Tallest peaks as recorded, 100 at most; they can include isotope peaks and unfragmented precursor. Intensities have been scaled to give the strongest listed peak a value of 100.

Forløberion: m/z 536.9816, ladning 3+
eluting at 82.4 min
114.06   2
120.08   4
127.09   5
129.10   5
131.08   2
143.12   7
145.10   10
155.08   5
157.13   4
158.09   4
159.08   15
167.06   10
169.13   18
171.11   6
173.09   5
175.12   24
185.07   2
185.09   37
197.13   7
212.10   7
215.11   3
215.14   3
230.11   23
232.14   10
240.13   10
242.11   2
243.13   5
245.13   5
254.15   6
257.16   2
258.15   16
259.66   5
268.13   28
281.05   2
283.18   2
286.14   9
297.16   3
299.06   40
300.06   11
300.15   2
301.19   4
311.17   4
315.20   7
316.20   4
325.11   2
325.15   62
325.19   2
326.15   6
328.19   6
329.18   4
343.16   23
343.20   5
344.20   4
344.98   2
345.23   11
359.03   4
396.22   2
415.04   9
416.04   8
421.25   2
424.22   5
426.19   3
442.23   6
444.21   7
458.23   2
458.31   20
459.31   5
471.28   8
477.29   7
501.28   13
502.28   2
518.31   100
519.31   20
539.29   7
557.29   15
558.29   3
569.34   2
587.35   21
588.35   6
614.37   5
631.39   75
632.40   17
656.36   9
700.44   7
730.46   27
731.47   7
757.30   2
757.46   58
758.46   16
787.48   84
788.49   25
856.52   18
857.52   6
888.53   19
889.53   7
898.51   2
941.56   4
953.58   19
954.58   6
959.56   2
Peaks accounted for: 175.12 y1, 232.14 y2, 345.23 y3, 458.31 y4, 587.35 y5, 700.44 y6, 757.46 y7, 856.52 y8, 953.58 y9, 477.29 y9(2+), 159.08 b2, 230.11 b3, 343.20 b4, 557.29 b6, 656.36 b7, 158.09 y1-NH3, 215.11 y2-NH3, 569.34 y5-H2O, 518.31 y10-NH3(2+), 212.10 b3-H2O, 325.19 b4-H2O, 539.29 b6-H2O, 131.08 a2, 315.20 a4, 254.15 internal PVG, 300.15 internal GLE, 459.31 y4 iso1, 558.29 b6 iso1, 588.35 y5 iso1, 758.46 y7 iso1, 857.52 y8 iso1, 954.58 y9 iso1
Candidates:
1. TGAIVDVPVGLELLGR [confident, 99%]
Molecular formula: C72H125N19O22; Share of listed intensity explained: 37%; Backbone bonds with an ion: 13 of 15; Protein: ATPase F1/V1/A1 complex alpha/beta subunit N-terminal domain-containing protein (DPMN_112924, A0A9D4KHA9); Protein positions: 30-45; Measured neutral mass: 1607.923 Da

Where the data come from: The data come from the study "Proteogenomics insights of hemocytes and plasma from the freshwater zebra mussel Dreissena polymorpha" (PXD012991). The sample was sourced from Dreissena polymorpha. The proteins had been digested by trypsin. Source instrument: Q Exactive.